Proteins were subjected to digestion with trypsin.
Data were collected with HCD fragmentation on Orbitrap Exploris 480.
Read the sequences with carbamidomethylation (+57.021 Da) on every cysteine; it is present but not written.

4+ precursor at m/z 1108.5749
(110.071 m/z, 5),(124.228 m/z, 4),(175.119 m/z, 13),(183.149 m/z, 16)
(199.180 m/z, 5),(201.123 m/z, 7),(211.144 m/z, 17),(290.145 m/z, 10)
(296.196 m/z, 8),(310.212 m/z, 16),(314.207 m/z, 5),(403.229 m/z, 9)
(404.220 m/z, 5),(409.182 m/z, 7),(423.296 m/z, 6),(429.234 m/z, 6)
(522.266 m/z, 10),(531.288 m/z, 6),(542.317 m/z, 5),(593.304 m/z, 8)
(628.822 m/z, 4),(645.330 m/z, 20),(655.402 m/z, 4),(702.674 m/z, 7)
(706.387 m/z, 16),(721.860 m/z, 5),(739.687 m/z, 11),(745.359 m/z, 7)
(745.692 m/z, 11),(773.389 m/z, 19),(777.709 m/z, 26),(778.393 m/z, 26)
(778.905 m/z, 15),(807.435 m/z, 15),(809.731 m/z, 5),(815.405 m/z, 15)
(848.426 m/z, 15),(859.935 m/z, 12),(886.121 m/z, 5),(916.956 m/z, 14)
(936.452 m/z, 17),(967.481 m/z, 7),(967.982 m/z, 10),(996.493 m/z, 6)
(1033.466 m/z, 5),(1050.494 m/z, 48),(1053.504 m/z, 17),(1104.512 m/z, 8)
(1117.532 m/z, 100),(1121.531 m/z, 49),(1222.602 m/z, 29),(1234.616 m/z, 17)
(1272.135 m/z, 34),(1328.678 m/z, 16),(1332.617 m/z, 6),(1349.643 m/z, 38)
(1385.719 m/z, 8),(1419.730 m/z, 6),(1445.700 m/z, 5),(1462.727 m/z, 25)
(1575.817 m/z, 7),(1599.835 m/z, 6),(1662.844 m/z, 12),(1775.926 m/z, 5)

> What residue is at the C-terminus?
Arginine (R).

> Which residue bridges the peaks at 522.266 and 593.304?
Observed difference: 71.038. Matching residue: alanine (A). Residue mass: 71.037.

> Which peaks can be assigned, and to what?
imm(H) 110.071
y(1) 175.119
internal PL-CO 183.149
internal IS 201.123
internal PL 211.144
y(2) 290.145
internal IIS-H2O 296.196
internal PLV 310.212
internal IIS 314.207
y(3) 403.229
b(8)++ 404.220
b(4) 409.182
internal PLVI 423.296
internal SLLD 429.234
b(5) 522.266
y(4) 531.288
b(6) 593.304
b(13)++ 628.822
y(5) 645.330
b(20)+++ 702.674
b(7) 706.387
b(14)++ 721.860
b(21)+++ 745.359
b(21)+++ isotope 745.692
y(6) 773.389
b(22)+++ 777.709
b(8) 807.435
b(23)+++ 815.405
b(24)+++ 848.426
b(16)++ 859.935
b(25)+++ 886.121
b(17)++ 916.956
y(7) 936.452
b(18)++ 967.481
b(18)++ isotope 967.982
y(8)-NH3 1033.466
y(8) 1050.494
b(20)++ 1053.504
y(9)-NH3 1104.512
b(21)++ 1117.532
y(9) 1121.531
b(23)++ 1222.602
y(10) 1234.616
b(24)++ 1272.135
b(25)++ 1328.678
y(11)-NH3 1332.617
y(11) 1349.643
b(39)+++ 1419.730
y(12)-NH3 1445.700
y(12) 1462.727
y(13) 1575.817
y(14) 1662.844
y(15) 1775.926

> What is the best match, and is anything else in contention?
HGDVIAITPGSAHWIYNTGDQPLVIISLLDIANYQNQLDR
Conf.: confident

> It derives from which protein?
11S globulin (BnaA08g13680D, A0A078FMU9, Brassica napus), residues 168 to 207 (other genes whose proteins hold it: 1).

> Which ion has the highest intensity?
The signal at m/z 1117.532 is annotated b(21)++: the first 21 residues (HGDVIAITPGSAHWIYNTGDQ), charge 2+.

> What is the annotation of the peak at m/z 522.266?
m/z 522.266, ion b(5), the first 5 residues (HGDVI), charge 1+.

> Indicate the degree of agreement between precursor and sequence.
The expected m/z is 1108.5738, making the error +1.0 ppm.